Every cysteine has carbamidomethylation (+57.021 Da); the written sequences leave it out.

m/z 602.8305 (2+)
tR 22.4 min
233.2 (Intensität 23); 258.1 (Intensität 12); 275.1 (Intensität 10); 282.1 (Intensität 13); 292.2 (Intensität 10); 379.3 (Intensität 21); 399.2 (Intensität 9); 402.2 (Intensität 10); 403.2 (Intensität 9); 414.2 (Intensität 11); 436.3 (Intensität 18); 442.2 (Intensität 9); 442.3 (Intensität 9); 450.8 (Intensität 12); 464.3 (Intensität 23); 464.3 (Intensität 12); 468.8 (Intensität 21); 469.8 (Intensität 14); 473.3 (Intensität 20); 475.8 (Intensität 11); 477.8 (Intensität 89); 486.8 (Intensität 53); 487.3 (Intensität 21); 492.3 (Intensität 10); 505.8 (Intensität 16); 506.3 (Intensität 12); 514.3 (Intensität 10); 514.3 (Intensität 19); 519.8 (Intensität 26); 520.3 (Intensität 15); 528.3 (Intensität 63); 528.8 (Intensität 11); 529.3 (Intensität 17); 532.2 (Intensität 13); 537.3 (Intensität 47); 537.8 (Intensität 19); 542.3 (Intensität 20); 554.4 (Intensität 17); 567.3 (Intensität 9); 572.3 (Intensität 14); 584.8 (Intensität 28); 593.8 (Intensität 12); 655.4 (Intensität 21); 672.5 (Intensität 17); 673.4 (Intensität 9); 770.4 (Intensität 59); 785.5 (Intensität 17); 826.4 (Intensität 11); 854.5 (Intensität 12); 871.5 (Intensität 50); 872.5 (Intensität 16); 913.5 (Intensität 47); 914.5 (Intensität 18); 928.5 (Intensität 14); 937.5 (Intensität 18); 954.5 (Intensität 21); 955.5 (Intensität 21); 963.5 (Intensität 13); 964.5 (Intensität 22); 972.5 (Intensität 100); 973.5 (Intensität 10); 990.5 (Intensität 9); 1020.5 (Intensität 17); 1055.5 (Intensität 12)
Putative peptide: KIHYLDTTTL
Confidence: almost certain
Monoisotopic mass: 1203.6499 Da; Error: -2.9 ppm; Explained intensity: 38%; Cleavages seen: 8 of 9; Precursor neutral mass: 1203.646 Da; Residues the ladder does not order: K1-I2
Marked peaks:
| m/z | ion |
|---|---|
| 233.2 | y2 |
| 379.3 | b3 |
| 486.8 | b8²⁺ |
| 514.3 | a4 |
| 537.3 | b9²⁺ |
| 542.3 | b4 |
| 593.8 | precursor-H2O²⁺ |
| 655.4 | b5 |
| 770.4 | b6 |
| 826.4 | y7 |
| 854.5 | b7-NH3 |
| 871.5 | b7 |
| 872.5 | b7+i |
| 954.5 | b8-H2O |
| 963.5 | y8 |
| 972.5 | b8 |
| 973.5 | b8+i |
| 1055.5 | b9-H2O |

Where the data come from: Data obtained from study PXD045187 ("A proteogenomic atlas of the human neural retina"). The sample is from Homo sapiens. Sample details: material: neural retina; clinical group: healthy (no visual impairment). For digestion, chymotrypsin was used. Data acquired on timsTOF Pro 2. MS2 resolution: low (0.5 m/z tolerance).